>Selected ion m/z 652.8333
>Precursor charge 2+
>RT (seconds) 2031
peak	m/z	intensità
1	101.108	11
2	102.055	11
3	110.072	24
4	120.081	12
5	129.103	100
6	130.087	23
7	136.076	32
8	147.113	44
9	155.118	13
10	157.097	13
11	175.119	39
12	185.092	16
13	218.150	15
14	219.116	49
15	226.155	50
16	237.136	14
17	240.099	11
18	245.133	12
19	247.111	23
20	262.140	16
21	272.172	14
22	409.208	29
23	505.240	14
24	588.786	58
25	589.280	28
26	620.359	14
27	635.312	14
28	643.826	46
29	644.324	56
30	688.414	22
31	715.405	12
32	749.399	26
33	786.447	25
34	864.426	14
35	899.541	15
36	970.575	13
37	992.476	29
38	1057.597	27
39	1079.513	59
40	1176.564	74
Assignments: y1 +R at 175.119, y6 at 749.399, y7 +D at 864.426, y9 +GA at 992.476, y10 +S at 1079.513, y11 +P at 1176.564, y11++ at 588.786, b2 +KP at 226.155, a1 at 101.108, p-H2O++ at 643.826, p-NH3++ at 644.324, PS-CO internal at 157.097, PS internal at 185.092, imm. E at 102.055, imm. F at 120.081
Rank 1: KPSGADANFLER (0.99)
Modifications: none
Formula: C56H89N17O19
Precursor error: -0.0 ppm
Intensity explained: 46%
Source protein: C2 domain-containing protein (Esi_0145_0021, D8LF91)
Protein positions: 1049-1060
Species: Ectocarpus siliculosus
Precursor neutral mass: 1303.652 Da
Stretches of unproven order: G4-A5, A7-E11

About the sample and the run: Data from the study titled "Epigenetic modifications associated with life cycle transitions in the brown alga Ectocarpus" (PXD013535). The biological source of the sample is Ectocarpus siliculosus. Sample conditions: strain: Ec32; material: histones from isolated nuclei; extract: acid-extracted histones, SDS-PAGE gel band, protease digest. enzyme=trypsin. Measured on Q Exactive HF-X (HCD).